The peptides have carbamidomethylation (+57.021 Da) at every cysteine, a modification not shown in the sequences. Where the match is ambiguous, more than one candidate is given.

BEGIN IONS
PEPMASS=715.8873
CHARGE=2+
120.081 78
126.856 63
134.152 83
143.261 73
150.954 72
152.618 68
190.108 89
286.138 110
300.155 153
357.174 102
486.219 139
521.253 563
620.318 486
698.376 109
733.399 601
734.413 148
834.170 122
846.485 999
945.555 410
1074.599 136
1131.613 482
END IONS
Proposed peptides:
#1 ADIGEVLLVGGMTR (99%)
Chemical formula: C61H107N17O20S
Matched intensity: 84%
Backbone bonds with an ion: 7 of 13
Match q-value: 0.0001
Neutral mass: 1429.760 Da
Order not shown by the fragments: A1-I3, G10-R14
Peak labels:
m/z 846.485: y8+
m/z 733.399: y7+
m/z 521.253: y5+
m/z 620.318: y6+
m/z 1131.613: y11+
m/z 945.555: y9+
m/z 300.155: b3+
m/z 486.219: b5+
m/z 1074.599: y10+
m/z 286.138: internal-DIG
m/z 698.376: b7+
m/z 357.174: b4+

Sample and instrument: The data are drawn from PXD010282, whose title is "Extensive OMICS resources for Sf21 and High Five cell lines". Species in the dataset: Spodoptera frugiperda and Trichoplusia ni. Experimental condition: strain: High Five; material: cells; extract: tryptic peptides, high pH reversed-phase prefractionated; method: MaxQuant Andromeda peak list, HCD FTMS. The proteins were cleaved with trypsin. These are deconvoluted peaks, so an ion of higher charge, the precursor included, can appear at its 1+ m/z.